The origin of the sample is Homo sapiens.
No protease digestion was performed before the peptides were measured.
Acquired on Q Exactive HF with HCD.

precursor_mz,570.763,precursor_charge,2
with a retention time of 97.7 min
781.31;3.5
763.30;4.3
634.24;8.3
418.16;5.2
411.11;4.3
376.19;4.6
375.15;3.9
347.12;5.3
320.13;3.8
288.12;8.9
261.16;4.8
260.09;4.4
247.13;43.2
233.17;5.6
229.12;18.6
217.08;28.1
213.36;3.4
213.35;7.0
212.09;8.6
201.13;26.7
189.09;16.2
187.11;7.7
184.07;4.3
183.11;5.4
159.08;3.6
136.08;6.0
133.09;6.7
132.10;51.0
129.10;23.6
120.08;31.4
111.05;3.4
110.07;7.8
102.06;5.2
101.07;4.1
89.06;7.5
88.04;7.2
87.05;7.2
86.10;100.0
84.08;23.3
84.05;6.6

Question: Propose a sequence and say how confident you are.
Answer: SEASSGDFLDL (99%)

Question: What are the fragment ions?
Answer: y1 = 132.10, y2 = 247.13, b2 = 217.08, b3 = 288.12, b4 = 375.15, b7 = 634.24, b8 = 781.31, y2-H2O = 229.12, b8-H2O = 763.30, a2 = 189.09, int AS = 159.08, int FL-CO = 233.17, int SGD = 260.09, int FL = 261.16, int GDF = 320.13, int SSGD = 347.12, int DFL = 376.19, immonium E-H2O = 84.05, immonium L/I = 86.10, immonium D = 88.04, immonium E = 102.06, immonium F = 120.08

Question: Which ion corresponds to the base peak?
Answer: The peak at m/z 86.10 is assigned to immonium L/I, which represents the immonium ion of leucine or isoleucine.

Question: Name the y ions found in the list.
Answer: y1 and y2.

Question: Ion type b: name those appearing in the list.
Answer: b2, b3, b4, b7 and b8.

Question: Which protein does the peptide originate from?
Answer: Jupiter microtubule associated homolog 1 (JPT1, Q9UK76), residues 88 to 98.